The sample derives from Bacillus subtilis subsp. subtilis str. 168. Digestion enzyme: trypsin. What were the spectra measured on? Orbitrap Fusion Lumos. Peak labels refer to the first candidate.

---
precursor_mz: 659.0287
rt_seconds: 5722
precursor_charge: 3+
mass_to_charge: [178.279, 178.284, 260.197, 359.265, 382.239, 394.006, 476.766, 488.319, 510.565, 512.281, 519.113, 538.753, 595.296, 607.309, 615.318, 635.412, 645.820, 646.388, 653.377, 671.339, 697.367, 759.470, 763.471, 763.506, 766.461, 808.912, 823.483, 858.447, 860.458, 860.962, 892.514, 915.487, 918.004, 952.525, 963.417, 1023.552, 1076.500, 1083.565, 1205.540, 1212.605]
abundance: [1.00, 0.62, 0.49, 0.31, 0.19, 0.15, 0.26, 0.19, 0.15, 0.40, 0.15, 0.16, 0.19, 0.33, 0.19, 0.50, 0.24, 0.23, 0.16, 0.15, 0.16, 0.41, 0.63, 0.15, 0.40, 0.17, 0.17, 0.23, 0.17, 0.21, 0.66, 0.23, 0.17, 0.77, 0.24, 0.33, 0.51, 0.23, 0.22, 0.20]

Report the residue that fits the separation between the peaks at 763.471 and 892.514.
The residue matching the gap of 129.043 is glutamate (E), residue mass 129.043.

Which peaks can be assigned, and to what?
260.197 is y2 +IK | 359.265 is y3 +V | 635.412 is y5 +YL | 763.471 is y6 +Q | 382.239 is y6++ | 892.514 is y7 +E | 1023.552 is y8 +M | 512.281 is y8++ | 860.458 is y14++ | 653.377 is b6 | 766.461 is b7 +L | 823.483 is b8 +G | 952.525 is b9 +E | 476.766 is b9++ | 1083.565 is b10 +M | 1212.605 is b11 +E | 808.912 is b14++ +QYL | 858.447 is b15++ +V | 860.962 is y14++ iso1

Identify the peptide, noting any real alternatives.
AALFHLLGEMEQYLVIK
Probability: 99%

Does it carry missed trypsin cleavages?
Missed sites: 0.

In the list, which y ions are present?
y2, y3, y5, y6, y7, y8 and y14.